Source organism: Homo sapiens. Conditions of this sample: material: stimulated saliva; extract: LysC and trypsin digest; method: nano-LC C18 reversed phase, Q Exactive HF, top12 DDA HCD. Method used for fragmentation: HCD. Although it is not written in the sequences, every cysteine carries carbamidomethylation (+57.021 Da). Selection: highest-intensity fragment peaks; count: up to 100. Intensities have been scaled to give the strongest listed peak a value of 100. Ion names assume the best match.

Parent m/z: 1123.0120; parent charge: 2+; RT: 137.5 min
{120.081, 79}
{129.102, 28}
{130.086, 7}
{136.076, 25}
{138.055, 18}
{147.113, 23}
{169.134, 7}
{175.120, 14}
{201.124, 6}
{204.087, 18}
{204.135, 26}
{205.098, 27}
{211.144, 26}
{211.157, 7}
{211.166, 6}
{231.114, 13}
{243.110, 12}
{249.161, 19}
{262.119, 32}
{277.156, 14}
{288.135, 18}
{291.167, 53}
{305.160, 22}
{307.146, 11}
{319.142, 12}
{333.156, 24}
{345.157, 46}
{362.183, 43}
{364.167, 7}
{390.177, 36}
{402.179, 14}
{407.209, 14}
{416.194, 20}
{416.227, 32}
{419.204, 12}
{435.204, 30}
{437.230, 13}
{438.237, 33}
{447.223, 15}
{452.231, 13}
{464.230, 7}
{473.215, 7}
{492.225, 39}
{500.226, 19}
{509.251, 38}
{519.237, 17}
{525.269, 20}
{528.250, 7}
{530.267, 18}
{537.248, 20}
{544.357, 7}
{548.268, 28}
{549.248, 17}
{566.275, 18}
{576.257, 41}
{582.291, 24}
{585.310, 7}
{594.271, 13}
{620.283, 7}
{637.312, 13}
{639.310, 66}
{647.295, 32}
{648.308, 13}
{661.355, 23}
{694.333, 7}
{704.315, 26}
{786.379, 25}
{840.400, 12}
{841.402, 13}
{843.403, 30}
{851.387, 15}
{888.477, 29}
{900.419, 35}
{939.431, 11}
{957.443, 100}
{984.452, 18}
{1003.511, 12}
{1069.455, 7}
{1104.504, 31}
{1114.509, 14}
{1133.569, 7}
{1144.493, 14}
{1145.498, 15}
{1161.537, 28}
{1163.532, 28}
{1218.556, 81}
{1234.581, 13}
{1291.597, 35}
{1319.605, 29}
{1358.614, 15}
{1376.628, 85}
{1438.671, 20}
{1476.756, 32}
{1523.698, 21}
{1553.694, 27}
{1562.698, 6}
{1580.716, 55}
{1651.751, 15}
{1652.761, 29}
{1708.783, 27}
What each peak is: 147.113 (y1 +K) | 204.135 (y2 +G) | 291.167 (y3 +S) | 438.237 (y4 +F) | 525.269 (y5 +S) | 582.291 (y6 +G) | 639.310 (y7 +G) | 786.379 (y8 +F) | 843.403 (y9 +G) | 900.419 (y10 +G) | 957.443 (y11 +G) | 1104.504 (y12 +F) | 1161.537 (y13 +G) | 1218.556 (y14 +G) | 1319.605 (y15 +T) | 1376.628 (y16 +G) | 1523.698 (y17 +F) | 1580.716 (y18 +G) | 1651.751 (y19 +A) | 1708.783 (y20 +G) | 205.098 (b2 +FG) | 333.156 (b4 +AG) | 390.177 (b5 +G) | 537.248 (b6 +F) | 594.271 (b7 +G) | 129.102 (y1-H2O) | 130.086 (y1-NH3) | 939.431 (y11-H2O) | 1358.614 (y16-H2O) | 1562.698 (y18-H2O) | 519.237 (b6-H2O) | 576.257 (b7-H2O) | 647.295 (b8-H2O) | 704.315 (b9-H2O) | 851.387 (b10-H2O) | 305.160 (a4) | 362.183 (a5) | 509.251 (a6) | 566.275 (a7) | 1114.509 (parent-NH3(2+)) | 243.110 (internal GAGG) | 262.119 (internal GGF) | 319.142 (internal GGFG) | 120.081 (imm. F) | 1652.761 (y19+i)
Top candidate: FGAGGFGAGFGTGGFGGGFGGSFSGK, 0.99
Molecular formula: C104H137N27O30 | Theoretical neutral mass: 2244.0025 Da | Backbone bonds with an ion: 23 of 25 | Order not fixed by the main ion series: F1-G2, A3-G4